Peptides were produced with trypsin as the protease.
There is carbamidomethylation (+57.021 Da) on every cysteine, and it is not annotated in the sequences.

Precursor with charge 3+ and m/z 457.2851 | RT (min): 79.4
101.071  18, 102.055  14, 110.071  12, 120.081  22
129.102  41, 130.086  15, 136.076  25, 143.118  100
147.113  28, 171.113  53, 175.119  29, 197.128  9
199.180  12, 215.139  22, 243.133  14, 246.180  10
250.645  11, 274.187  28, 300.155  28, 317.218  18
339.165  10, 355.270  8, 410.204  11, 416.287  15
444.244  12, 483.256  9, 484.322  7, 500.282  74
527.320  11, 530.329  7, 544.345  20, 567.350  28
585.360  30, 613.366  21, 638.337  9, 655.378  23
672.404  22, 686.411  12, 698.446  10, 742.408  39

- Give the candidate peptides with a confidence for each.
  1) KLIETLQQVAVK 99%

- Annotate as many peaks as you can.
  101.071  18 Q immonium, 102.055  14 E immonium, 110.071  12 n/a, 120.081  22 n/a
129.102  41 y1-18, 130.086  15 y1-17, 136.076  25 n/a, 143.118  100 n/a
147.113  28 y1, 171.113  53 n/a, 175.119  29 n/a, 197.128  9 n/a
199.180  12 n/a, 215.139  22 n/a, 243.133  14 n/a, 246.180  10 y2
250.645  11 n/a, 274.187  28 n/a, 300.155  28 n/a, 317.218  18 y3
339.165  10 n/a, 355.270  8 b3, 410.204  11 n/a, 416.287  15 y4
444.244  12 n/a, 483.256  9 n/a, 484.322  7 n/a, 500.282  74 n/a
527.320  11 b9^2+, 530.329  7 n/a, 544.345  20 y5, 567.350  28 b5-18
585.360  30 b5, 613.366  21 n/a, 638.337  9 n/a, 655.378  23 y6-17
672.404  22 y6, 686.411  12 n/a, 698.446  10 b6, 742.408  39 n/a

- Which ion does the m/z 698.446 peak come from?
  The annotation at m/z 698.446 is b6, which stands for the first 6 residues (KLIETL), charge 1+.

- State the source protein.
  C-type lectin domain family 1 member A (Clec1a, Q8BWY2), residues 108 to 119.